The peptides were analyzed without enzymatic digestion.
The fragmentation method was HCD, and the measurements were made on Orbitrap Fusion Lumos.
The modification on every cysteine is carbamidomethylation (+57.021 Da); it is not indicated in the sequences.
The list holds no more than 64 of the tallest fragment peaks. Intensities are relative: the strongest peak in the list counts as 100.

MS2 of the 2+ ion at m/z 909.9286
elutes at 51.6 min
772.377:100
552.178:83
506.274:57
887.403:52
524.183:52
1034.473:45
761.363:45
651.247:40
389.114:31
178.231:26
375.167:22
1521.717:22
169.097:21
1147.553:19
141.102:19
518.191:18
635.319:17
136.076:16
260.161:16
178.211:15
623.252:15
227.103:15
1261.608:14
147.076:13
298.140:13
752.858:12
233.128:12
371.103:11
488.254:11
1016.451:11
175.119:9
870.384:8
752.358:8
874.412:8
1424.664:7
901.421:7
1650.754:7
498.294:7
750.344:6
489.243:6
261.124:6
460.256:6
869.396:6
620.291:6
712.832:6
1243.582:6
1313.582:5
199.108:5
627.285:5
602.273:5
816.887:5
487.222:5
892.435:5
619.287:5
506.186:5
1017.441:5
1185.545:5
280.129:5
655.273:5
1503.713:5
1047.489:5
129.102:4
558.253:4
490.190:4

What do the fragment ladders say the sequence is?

The precursor at m/z 909.9286 with charge 2+ has a neutral mass of 1817.843 Da.

The y-ion series, read from the C-terminus, with a start of 19.018 (water plus a proton):
y1 175.119: +156.101 = R
y 506.274: +331.155 = residues not identified by this step
y 635.319: +129.045 = E
y 772.377: +137.058 = H
y 887.403: +115.026 = D
y 1034.473: +147.070 = F
y 1147.553: +113.080 = L/I
y 1261.608: +114.055 = N
y 1424.664: +163.056 = Y
y 1521.717: +97.053 = P
y 1650.754: +129.037 = E
Spacing between the final y ion and MH+: 168.10 = a gap that fits A + P (order open)

Here is the b series, read from the N-terminus and starting from a proton (1.007):
b2 169.097: +168.090 = a gap that fits A + P (order open)
b3 298.140: +129.043 = E
b5 558.253: +260.113 = a gap that fits L/I + M(+15.99), or P + Y (order open)
b 1047.489: +489.236 = residues not identified by this step
b 1313.582: +266.093 = a gap that fits E + H (order open)

These steps get as far as <gap 168.090>EPYNLFDHE<gap 331.155>R, leaving the gaps open. L = Leu or Ile.

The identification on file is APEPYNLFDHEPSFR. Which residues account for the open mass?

168.090 Da is AP, whose residues add up to 168.090.
331.155 Da is PSF, whose residues add up to 331.153.
Calculated mass 1817.837 Da; observed 1817.843 Da.

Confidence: 99%
Peaks accounted for:
y1	175.119
y4	506.274
y5	635.319
y6	772.377
y7	887.403
y8	1034.473
y9	1147.553
y10	1261.608
y11	1424.664
y11++	712.832
y12	1521.717
y12++	761.363
y13	1650.754
y14++	874.412
b2	169.097
b3	298.140
b5	558.253
b9	1047.489
b11	1313.582
y4-NH3	489.243
y7-H2O	869.396
y7-NH3	870.384
y8-H2O	1016.451
y8-NH3	1017.441
y10-H2O	1243.582
y12-H2O	1503.713
y12-H2O++	752.358
y12-NH3++	752.858
y13-H2O++	816.887
b3-H2O	280.129
b6-NH3	655.273
a2	141.102
precursor-NH3++	901.421
int(PE-CO)	199.108
int(PE)	227.103
int(PY-CO)	233.128
int(PY)	261.124
int(PYN)	375.167
int(PEPY)	487.222
int(PYNL)	488.254
int(PYNLFD)	750.344
Y immonium	136.076